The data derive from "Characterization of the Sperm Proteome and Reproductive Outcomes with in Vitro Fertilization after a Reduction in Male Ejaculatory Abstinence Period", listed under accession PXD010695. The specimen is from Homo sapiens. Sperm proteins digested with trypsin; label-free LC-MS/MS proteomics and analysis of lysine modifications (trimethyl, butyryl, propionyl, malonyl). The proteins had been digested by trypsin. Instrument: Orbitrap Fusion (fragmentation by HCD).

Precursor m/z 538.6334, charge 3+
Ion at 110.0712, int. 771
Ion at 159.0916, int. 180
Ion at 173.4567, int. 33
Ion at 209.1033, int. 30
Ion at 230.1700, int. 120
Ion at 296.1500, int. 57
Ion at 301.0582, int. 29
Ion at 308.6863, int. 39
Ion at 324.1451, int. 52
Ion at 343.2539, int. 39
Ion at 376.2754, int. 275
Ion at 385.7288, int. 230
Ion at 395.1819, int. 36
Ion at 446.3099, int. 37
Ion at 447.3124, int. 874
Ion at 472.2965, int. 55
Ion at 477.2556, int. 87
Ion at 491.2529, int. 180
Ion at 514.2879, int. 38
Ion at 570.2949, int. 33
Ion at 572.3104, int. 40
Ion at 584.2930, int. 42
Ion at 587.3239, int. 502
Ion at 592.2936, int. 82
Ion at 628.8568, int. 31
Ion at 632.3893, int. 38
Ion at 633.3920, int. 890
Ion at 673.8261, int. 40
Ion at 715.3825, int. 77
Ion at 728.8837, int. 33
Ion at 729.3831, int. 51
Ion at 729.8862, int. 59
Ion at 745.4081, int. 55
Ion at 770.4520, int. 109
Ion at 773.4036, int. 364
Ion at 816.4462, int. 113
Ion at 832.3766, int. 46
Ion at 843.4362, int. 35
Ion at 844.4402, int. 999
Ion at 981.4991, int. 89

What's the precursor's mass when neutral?
In daltons, 1612.878, from (m/z − 1.00728) × 3.

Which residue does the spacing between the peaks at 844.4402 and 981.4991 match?
The separation is 137.0589, consistent with histidine (H) at residue mass 137.0589.

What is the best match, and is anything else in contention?
[+229.1629]-LEDWAHWAK[+229.1629] (confident)

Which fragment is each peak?
b5 (844.4402), y3 (633.3920), y2 (447.3124), imm. H (110.0712), b3 (587.3239), b4 (773.4036), y1 (376.2754), y4 2+ (385.7288), b6 2+ (491.2529), imm. W (159.0916), whole tag (230.1700), a5 (816.4462), y4 (770.4520), b6 (981.4991), int(HW-CO) (296.1500), b2 (472.2965), a4 (745.4081), int(HW) (324.1451), b7 2+ (584.2930), y3-NH3 2+ (308.6863), b1 (343.2539), y6 2+ (514.2879), int(WAH) (395.1819), int(AH) (209.1033)

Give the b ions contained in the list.
b1, b2, b3, b4, b5, b6 and b7.

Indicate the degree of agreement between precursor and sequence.
With a calculated m/z of 538.6329, the error comes to +1.0 ppm.

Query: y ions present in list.
y1, y2, y3, y4 and y6.